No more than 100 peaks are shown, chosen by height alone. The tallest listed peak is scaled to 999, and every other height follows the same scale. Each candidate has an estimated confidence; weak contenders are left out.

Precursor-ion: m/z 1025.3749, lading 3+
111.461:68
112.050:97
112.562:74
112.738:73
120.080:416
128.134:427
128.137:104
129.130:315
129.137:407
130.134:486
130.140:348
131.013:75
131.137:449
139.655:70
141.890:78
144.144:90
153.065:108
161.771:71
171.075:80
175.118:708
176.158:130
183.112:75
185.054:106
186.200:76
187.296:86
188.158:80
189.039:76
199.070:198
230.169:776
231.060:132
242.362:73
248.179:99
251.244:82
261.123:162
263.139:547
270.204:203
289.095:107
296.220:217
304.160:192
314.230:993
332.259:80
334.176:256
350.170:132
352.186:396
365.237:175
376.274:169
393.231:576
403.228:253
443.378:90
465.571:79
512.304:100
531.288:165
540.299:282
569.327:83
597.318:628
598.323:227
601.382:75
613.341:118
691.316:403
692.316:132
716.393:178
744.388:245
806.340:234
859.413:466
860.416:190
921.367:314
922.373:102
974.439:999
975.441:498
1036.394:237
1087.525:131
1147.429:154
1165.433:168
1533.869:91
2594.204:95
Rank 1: (tmt)-YFGFDDLS(ph)ES(ph)EDDEDDDC(cam)QVER (99%)
Mods: a TMT 6/10/11-plex tag on the N-terminus, phosphorylation on S8, phosphorylation on S10 and carbamidomethylation on C18
Formula: C118[13C]4H175N28[15N]O58P2S
Mass error: +3.0 ppm
Matched intensity: 68%
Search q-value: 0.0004
Taxon: Homo sapiens
Residues the ladder does not order: S8-D13
Peak assignments:
120.080  immonium F
128.134  reporter ion
128.137  reporter ion
129.130  reporter ion
129.137  reporter ion
130.134  reporter ion
130.140  reporter ion
131.137  reporter ion
175.118  y_1
230.169  tag ion
231.060  internal DD
289.095  internal C(cam)Q
304.160  y_2
365.237  a_1
393.231  b_1
403.228  y_3
512.304  a_2
531.288  y_4
540.299  b_2
569.327  a_3
597.318  b_3
598.323  b_3 iso1
691.316  y_5
692.316  y_5 iso1
716.393  a_4
744.388  b_4
806.340  y_6
859.413  b_5
860.416  b_5 iso1
921.367  y_7
922.373  y_7 iso1
974.439  b_6
975.441  b_6 iso1
1036.394  y_8
1087.525  b_7
1147.429  y_9-H2O
1165.433  y_9

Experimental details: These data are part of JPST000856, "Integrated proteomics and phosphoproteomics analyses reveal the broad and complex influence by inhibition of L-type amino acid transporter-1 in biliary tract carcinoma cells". The sample derives from Homo sapiens. Sample conditions: strain: KKU-100; material: biliary tract cancer cells; extract: IMAC phosphopeptide enrichment. The enzyme used for digestion was trypsin. Acquired on Q Exactive.